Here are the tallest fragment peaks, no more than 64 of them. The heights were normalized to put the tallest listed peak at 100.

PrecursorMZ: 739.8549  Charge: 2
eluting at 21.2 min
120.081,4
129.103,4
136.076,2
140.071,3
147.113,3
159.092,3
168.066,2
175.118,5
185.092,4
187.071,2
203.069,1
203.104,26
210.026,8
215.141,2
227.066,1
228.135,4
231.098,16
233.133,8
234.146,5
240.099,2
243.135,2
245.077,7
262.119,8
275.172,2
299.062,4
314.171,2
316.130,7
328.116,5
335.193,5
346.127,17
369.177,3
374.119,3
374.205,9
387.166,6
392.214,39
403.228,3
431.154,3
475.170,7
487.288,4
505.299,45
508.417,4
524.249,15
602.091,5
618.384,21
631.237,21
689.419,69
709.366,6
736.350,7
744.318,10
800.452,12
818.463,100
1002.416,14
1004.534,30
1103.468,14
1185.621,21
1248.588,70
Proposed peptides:
#1 TEDEWEALIGTSK [confident]
Mods: none
Molecular formula: C64H99N15O25
Calculated mass: 1477.6937 Da
Error: +1.1 ppm
Explained intensity: 64%
Protein match: Uncharacterized protein (BN1205_062960, V4ZEN8)
Location: 979-991
Organism: Toxoplasma gondii
Assigned peaks:
120.081,4 = unknown
129.103,4 = y1-H2O
136.076,2 = unknown
140.071,3 = unknown
147.113,3 = y1
159.092,3 = immonium W
168.066,2 = unknown
175.118,5 = unknown
185.092,4 = unknown
187.071,2 = unknown
203.069,1 = unknown
203.104,26 = a2
210.026,8 = unknown
215.141,2 = unknown
227.066,1 = ED-H2O internal
228.135,4 = unknown
231.098,16 = b2
233.133,8 = unknown
234.146,5 = y2
240.099,2 = unknown
243.135,2 = unknown
245.077,7 = ED internal
262.119,8 = unknown
275.172,2 = unknown
299.062,4 = unknown
314.171,2 = EAL internal
316.130,7 = EW internal
328.116,5 = b3-H2O
335.193,5 = y3
346.127,17 = b3
369.177,3 = unknown
374.119,3 = EDE internal
374.205,9 = y4-H2O
387.166,6 = WEA internal
392.214,39 = y4
403.228,3 = unknown
431.154,3 = DEW internal
475.170,7 = b4
487.288,4 = y5-H2O
505.299,45 = y5
508.417,4 = unknown
524.249,15 = unknown
602.091,5 = unknown
618.384,21 = y6
631.237,21 = unknown
689.419,69 = y7
709.366,6 = unknown
736.350,7 = unknown
744.318,10 = unknown
800.452,12 = y8-H2O
818.463,100 = y8
1002.416,14 = unknown
1004.534,30 = y9
1103.468,14 = unknown
1185.621,21 = unknown
1248.588,70 = unknown

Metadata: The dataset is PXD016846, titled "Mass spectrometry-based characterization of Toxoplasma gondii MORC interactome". The study covers Toxoplasma gondii RH and Toxoplasma gondii PRU. Anti-FLAG M2 affinity purification of HA-Flag-MORC from parasite extracts, FLAG peptide elution, optional Superose 6 size exclusion, gel bands excised, in-gel trypsin digestion, nanoLC C18 25-min gradient, Orbitrap Velos Pro (RH) or Q Exactive Plus (Pru) MS/MS. Conditions of this sample: genotype: HA-Flag-tagged MORC, ku80 knockout; material: parasite cell extract, affinity purified eluate gel band; treatment: anti-FLAG pull-down of MORC. Digest: trypsin.